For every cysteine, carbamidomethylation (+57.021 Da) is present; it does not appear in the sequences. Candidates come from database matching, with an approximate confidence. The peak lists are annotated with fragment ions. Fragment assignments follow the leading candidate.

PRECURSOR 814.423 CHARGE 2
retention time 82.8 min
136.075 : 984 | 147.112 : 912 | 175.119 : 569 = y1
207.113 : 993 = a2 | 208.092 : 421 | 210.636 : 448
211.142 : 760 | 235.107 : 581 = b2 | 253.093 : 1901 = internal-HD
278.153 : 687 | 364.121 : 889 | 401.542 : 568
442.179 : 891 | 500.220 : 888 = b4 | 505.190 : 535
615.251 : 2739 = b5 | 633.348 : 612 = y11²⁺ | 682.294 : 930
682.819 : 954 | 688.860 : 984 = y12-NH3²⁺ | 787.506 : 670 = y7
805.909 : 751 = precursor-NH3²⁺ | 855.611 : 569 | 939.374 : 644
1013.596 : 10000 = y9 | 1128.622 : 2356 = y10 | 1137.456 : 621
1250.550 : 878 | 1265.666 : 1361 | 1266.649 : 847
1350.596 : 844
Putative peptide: SFQHDPETSVLVLR (0.90)
Modified residues: none | Elemental formula: C72H114N20O23 | Explained intensity: 61% | Cleavages seen: 6 of 13 | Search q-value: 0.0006 | Source protein: Neutral alpha-glucosidase AB (GANAB, Q14697) | Taxon: Homo sapiens

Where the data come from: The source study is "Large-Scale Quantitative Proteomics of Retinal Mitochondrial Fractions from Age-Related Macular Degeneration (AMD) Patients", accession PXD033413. Sample source (organism): Homo sapiens. The peptides result from digestion with trypsin. Instrument | Orbitrap Fusion Lumos.